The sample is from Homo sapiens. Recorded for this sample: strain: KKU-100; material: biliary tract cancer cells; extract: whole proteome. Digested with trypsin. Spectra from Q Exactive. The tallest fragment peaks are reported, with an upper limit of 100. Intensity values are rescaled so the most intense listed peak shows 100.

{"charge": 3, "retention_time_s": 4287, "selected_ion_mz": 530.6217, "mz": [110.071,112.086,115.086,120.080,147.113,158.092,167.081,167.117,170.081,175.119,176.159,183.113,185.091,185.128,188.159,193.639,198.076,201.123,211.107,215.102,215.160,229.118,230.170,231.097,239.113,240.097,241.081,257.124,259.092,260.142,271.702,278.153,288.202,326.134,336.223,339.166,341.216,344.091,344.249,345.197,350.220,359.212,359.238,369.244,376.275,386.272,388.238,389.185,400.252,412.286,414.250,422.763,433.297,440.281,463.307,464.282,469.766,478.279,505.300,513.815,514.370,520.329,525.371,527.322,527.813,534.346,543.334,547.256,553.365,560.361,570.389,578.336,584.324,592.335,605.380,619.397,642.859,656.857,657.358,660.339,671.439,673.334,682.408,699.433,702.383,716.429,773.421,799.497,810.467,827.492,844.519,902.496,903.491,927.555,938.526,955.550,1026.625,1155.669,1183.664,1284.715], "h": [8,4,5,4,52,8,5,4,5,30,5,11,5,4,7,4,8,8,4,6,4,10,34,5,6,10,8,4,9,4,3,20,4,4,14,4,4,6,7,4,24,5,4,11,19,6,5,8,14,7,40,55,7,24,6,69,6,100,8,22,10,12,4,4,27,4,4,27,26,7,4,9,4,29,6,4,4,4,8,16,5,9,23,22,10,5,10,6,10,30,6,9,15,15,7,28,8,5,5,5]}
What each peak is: y1 = 175.119, b1 = 359.212, b6 = 927.555, b6^2 = 464.282, b7 = 1026.625, b7^2 = 513.815, b8 = 1155.669, b8^2 = 578.336, b9 = 1284.715, b9^2 = 642.859, y1-NH3 = 158.092, b7-NH3^2 = 505.300, immonium R-NH3 = 112.086
Putative peptide: (tmt)-ERLLQ(deam)GVQ(deam)EMR
ID confidence: 80%
Lower-ranked matches: none